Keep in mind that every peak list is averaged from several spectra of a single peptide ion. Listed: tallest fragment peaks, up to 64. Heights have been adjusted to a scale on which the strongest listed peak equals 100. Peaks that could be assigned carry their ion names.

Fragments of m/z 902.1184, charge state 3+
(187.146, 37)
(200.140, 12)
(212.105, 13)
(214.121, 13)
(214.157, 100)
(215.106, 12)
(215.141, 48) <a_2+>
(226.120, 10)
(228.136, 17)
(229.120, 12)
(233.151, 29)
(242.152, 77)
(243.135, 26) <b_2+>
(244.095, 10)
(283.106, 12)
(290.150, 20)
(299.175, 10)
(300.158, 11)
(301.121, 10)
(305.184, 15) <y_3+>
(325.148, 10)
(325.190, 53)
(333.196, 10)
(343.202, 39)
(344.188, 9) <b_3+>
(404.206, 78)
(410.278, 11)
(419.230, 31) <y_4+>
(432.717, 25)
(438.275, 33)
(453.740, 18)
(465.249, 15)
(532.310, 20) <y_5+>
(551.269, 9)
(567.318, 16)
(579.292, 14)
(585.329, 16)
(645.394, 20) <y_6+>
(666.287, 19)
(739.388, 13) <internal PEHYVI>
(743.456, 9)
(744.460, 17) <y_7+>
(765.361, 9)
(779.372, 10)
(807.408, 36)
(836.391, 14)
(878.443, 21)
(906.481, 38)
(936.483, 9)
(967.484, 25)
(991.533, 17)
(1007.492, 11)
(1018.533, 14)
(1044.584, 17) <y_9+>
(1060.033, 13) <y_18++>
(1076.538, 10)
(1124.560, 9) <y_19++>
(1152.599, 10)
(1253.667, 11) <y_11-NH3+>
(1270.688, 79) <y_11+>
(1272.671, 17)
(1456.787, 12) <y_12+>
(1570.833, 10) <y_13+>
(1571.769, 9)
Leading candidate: [Carboxymethyl]-LATLEWGSAFNWPEHYVIINGTK [high, 99%]
Monoisotopic mass: 2703.3333 Da | Matched intensity: 25% | Bonds covered: 13 of 22 | Protein match: 2,7-anhydro-N-acetylneuraminate hydratase (nanY, P39353) | Protein positions: 224-246

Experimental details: Organism(s): Escherichia coli. Precursors were fragmented using HCD.